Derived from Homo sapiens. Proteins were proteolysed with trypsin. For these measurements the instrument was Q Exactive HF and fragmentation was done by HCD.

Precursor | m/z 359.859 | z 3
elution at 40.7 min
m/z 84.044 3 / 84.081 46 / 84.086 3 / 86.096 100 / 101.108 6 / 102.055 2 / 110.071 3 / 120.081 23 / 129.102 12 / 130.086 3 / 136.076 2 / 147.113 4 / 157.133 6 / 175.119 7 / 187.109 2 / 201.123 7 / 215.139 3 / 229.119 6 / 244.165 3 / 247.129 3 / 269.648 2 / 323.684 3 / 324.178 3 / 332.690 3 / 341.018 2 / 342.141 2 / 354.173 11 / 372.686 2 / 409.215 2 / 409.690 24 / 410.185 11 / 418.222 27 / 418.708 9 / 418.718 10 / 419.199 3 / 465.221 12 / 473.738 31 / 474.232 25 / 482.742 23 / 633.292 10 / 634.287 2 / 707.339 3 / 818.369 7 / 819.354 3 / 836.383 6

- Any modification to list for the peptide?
  Yes. What should be reported: oxidation on M4.

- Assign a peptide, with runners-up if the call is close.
  * LKEM[Oxidation]AAAAEK	0.99

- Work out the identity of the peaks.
  y(1) 147.113, y(7) 707.339, y(7)++ 354.173, y(8) 836.383, y(9)++ 482.742, y(1)-H2O 129.102, y(1)-NH3 130.086, y(8)-H2O 818.369, y(8)-NH3 819.354, y(8)-H2O++ 409.690, y(8)-NH3++ 410.185, y(9)-H2O++ 473.738, y(9)-NH3++ 474.232, imm(E-H2O) 84.044, imm(K-NH3) 84.081, imm(L/I) 86.096, imm(K) 101.108, imm(E) 102.055

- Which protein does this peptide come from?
  Sterile alpha motif domain-containing protein 14 (SAMD14, Q8IZD0), residues 383 to 392.